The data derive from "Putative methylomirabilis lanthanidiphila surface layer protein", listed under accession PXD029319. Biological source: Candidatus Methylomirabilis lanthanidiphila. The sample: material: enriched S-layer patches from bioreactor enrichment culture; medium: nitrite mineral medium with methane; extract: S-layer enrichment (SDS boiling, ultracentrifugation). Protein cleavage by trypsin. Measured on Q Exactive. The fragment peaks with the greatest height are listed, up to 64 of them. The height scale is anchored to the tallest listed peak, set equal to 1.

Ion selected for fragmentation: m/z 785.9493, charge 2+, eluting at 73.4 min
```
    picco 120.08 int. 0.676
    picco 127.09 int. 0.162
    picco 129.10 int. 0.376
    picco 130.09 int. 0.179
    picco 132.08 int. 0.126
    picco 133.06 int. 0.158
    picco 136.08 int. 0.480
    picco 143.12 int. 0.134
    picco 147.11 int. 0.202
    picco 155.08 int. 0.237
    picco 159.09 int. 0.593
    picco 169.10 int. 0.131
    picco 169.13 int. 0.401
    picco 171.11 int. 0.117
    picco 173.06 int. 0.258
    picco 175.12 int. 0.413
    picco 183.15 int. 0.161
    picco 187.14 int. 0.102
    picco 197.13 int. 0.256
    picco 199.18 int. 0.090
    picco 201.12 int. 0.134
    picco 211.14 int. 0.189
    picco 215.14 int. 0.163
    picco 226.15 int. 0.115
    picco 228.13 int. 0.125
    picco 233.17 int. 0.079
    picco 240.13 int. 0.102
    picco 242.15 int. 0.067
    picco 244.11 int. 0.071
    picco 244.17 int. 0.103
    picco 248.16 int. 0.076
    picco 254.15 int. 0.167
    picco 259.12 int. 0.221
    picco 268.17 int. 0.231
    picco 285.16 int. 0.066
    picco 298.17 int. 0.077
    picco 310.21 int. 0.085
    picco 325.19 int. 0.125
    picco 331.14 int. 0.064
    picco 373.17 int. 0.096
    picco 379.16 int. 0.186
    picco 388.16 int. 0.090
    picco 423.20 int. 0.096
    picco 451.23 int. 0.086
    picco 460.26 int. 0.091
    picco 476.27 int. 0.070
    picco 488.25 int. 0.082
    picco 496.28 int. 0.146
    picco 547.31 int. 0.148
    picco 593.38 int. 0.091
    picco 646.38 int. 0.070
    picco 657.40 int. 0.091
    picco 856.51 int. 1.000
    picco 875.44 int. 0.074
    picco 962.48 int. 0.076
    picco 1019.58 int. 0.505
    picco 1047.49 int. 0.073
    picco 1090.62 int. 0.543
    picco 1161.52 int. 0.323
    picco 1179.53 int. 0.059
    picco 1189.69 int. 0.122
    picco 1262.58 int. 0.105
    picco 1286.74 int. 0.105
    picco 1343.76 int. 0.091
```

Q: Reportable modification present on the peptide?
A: No reportable modification.

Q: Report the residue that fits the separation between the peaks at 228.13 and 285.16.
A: The step is 57.03; glycine (G) has residue mass 57.02 and matches it.

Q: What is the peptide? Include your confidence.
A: GGIGPVAYPLVADLTK (0.99)

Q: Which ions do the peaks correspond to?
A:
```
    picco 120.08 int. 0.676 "none"
    picco 127.09 int. 0.162 "none"
    picco 129.10 int. 0.376 "y(1)-H2O"
    picco 130.09 int. 0.179 "y(1)-NH3"
    picco 132.08 int. 0.126 "none"
    picco 133.06 int. 0.158 "none"
    picco 136.08 int. 0.480 "imm. Y"
    picco 143.12 int. 0.134 "none"
    picco 147.11 int. 0.202 "y(1)"
    picco 155.08 int. 0.237 "none"
    picco 159.09 int. 0.593 "none"
    picco 169.10 int. 0.131 "none"
    picco 169.13 int. 0.401 "none"
    picco 171.11 int. 0.117 "none"
    picco 173.06 int. 0.258 "none"
    picco 175.12 int. 0.413 "none"
    picco 183.15 int. 0.161 "none"
    picco 187.14 int. 0.102 "none"
    picco 197.13 int. 0.256 "none"
    picco 199.18 int. 0.090 "none"
    picco 201.12 int. 0.134 "none"
    picco 211.14 int. 0.189 "none"
    picco 215.14 int. 0.163 "none"
    picco 226.15 int. 0.115 "none"
    picco 228.13 int. 0.125 "b(3)"
    picco 233.17 int. 0.079 "none"
    picco 240.13 int. 0.102 "none"
    picco 242.15 int. 0.067 "none"
    picco 244.11 int. 0.071 "none"
    picco 244.17 int. 0.103 "none"
    picco 248.16 int. 0.076 "y(2)"
    picco 254.15 int. 0.167 "int(GPV)"
    picco 259.12 int. 0.221 "none"
    picco 268.17 int. 0.231 "int(IGP)"
    picco 285.16 int. 0.066 "b(4)"
    picco 298.17 int. 0.077 "none"
    picco 310.21 int. 0.085 "int(PLV)"
    picco 325.19 int. 0.125 "int(GIGP)"
    picco 331.14 int. 0.064 "none"
    picco 373.17 int. 0.096 "none"
    picco 379.16 int. 0.186 "none"
    picco 388.16 int. 0.090 "none"
    picco 423.20 int. 0.096 "none"
    picco 451.23 int. 0.086 "none"
    picco 460.26 int. 0.091 "none"
    picco 476.27 int. 0.070 "y(4)"
    picco 488.25 int. 0.082 "none"
    picco 496.28 int. 0.146 "int(PLVAD)"
    picco 547.31 int. 0.148 "y(5)"
    picco 593.38 int. 0.091 "none"
    picco 646.38 int. 0.070 "y(6)"
    picco 657.40 int. 0.091 "none"
    picco 856.51 int. 1.000 "y(8)"
    picco 875.44 int. 0.074 "none"
    picco 962.48 int. 0.076 "none"
    picco 1019.58 int. 0.505 "y(9)"
    picco 1047.49 int. 0.073 "none"
    picco 1090.62 int. 0.543 "y(10)"
    picco 1161.52 int. 0.323 "none"
    picco 1179.53 int. 0.059 "none"
    picco 1189.69 int. 0.122 "y(11)"
    picco 1262.58 int. 0.105 "none"
    picco 1286.74 int. 0.105 "y(12)"
    picco 1343.76 int. 0.091 "y(13)"
```

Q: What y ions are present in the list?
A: y1, y2, y4, y5, y6, y8, y9, y10, y11, y12 and y13.